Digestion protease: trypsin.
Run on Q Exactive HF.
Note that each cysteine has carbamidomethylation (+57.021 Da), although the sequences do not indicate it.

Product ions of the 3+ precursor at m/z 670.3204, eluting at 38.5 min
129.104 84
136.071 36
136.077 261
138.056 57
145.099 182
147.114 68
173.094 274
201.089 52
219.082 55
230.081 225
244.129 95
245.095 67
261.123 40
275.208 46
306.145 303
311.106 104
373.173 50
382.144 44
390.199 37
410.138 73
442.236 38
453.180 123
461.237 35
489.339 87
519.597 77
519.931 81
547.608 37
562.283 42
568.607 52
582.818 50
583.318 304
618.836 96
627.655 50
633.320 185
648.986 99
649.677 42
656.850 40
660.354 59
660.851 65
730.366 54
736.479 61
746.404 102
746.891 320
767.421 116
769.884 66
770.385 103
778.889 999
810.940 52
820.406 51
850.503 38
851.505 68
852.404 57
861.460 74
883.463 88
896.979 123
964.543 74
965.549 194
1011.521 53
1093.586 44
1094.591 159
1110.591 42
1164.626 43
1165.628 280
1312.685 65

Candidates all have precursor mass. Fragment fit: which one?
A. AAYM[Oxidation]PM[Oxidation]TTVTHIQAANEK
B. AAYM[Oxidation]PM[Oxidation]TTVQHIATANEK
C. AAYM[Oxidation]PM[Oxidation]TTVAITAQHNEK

Option B.

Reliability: 0.99
Peak labels: y1 (147.114) | y3 (390.199) | y4 (461.237) | y5 (562.283) | y6 (633.320) | y7 (746.404) | y8 (883.463) | y8^2+ (442.236) | y9 (1011.521) | y10 (1110.591) | y12 (1312.685) | y12^2+ (656.850) | y13^2+ (730.366) | y14^2+ (778.889) | y15^2+ (852.404) | y15^3+ (568.607) | b3 (306.145) | b4 (453.180) | y1-H2O (129.104) | y3-NH3 (373.173) | y14-CH4SO^2+ (746.891) | y14-H2O^2+ (769.884) | y14-NH3^2+ (770.385) | y15-CH4SO^2+ (820.406) | precursor-CH4SO^3+ (648.986) | int AYM[Oxidation] (382.144) | imm(Y) (136.077)
Likely co-fragmented peptide: TAAENDFVTLKK [z=2] - b2 (173.094) | b3 (244.129) | y2 (275.208) | y4 (489.339) | y7 (850.503) | y8 (964.543) | y9 (1093.586) | y10 (1164.626)